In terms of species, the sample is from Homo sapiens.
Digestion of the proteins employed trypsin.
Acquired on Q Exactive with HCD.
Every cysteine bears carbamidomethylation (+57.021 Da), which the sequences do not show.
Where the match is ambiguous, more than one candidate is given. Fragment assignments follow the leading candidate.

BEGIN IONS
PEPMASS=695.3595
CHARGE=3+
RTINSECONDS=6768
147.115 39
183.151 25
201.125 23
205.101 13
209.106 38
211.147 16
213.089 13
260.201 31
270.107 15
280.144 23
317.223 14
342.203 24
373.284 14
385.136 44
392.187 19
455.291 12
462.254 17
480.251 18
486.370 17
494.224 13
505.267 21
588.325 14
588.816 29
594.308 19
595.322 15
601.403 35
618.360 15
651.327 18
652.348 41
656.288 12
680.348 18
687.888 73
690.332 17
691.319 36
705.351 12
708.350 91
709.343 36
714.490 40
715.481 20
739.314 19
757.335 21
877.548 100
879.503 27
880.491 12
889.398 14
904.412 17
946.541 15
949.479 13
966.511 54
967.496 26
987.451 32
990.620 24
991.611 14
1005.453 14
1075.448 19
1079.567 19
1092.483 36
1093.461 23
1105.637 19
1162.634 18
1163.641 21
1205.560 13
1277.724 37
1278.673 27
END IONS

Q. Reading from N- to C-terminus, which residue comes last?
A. Lysine (K).

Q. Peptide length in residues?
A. 19 residues.

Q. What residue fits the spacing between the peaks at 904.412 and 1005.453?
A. The gap is 101.041, which matches threonine (T), residue mass 101.048.

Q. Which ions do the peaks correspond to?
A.
147.115	y1
260.201	y2
317.223	y3
595.322	y5
652.348	y6
966.511	y9
656.288	b6
757.335	b7
904.412	b8
1005.453	b9
1205.560	b11
949.479	y9-NH3
1162.634	y11-H2O
1163.641	y11-NH3
739.314	b7-H2O
987.451	b9-H2O
494.224	b9-H2O++
708.350	b13-NH3++

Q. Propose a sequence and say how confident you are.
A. HEFQGGTFTISNLGMFGIK
Match probability: 99%

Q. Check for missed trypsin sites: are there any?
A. It has none.

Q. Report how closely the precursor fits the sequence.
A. With a calculated m/z of 695.3472, the error comes to +17.7 ppm.

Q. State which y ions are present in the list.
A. y1, y2, y3, y5, y6 and y9.

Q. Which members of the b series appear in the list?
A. b6, b7, b8, b9 and b11.